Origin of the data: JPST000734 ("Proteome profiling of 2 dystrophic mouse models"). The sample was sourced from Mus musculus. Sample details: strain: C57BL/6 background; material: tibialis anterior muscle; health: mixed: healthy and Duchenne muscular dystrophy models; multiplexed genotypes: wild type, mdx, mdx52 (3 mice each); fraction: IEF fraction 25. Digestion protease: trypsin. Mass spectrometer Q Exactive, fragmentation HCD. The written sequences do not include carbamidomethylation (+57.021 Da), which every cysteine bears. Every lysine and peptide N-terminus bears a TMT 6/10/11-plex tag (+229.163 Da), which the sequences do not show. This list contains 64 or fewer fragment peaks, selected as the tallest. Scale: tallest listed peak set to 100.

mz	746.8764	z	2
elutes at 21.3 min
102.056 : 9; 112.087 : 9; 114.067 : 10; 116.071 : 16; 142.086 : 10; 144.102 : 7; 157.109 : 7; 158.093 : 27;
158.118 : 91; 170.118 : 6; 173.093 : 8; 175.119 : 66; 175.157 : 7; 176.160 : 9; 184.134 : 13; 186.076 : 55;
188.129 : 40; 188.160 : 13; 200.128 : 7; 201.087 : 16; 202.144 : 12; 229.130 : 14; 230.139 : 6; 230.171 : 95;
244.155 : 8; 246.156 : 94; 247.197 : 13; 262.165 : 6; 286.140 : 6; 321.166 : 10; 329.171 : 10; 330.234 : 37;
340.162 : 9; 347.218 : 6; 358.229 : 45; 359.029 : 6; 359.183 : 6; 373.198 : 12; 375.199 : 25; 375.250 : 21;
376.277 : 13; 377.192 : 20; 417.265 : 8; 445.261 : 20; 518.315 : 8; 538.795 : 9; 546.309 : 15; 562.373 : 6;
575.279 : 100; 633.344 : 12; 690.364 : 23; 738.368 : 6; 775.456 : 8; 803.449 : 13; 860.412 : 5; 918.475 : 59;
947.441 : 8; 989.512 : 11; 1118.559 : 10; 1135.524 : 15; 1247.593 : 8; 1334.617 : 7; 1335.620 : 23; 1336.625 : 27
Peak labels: {"y5": 575.279, "tag ion": 230.171, "y2": 246.156, "y1": 175.119, "b7": 918.475, "b1": 358.229, "a1": 330.234, "y1-17": 158.093, "y3": 375.199, "b5": 690.364, "b2": 445.261, "int. AE": 201.087, "b3": 546.309, "y11": 1135.524, "y2-17": 229.130, "b6": 803.449, "b4": 633.344, "b8": 989.512, "b9": 1118.559, "Imm-E": 102.056, "Imm-R-17": 112.087, "b10": 1247.593, "a2": 417.265, "a3": 518.315, "y9": 947.441, "a6": 775.456, "int. AE-28": 173.093, "y1-18": 157.109, "int. GLD": 286.140, "prec-17(2+)": 738.368, "y8": 860.412}
Candidates, best first:
1. QSTSGLDAEEAR - confident
Error: +1.0 ppm | Explained intensity: 61% | Backbone bonds with an ion: 11 of 11 | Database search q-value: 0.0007 | Taxon: Mus musculus | Stretches of unproven order: none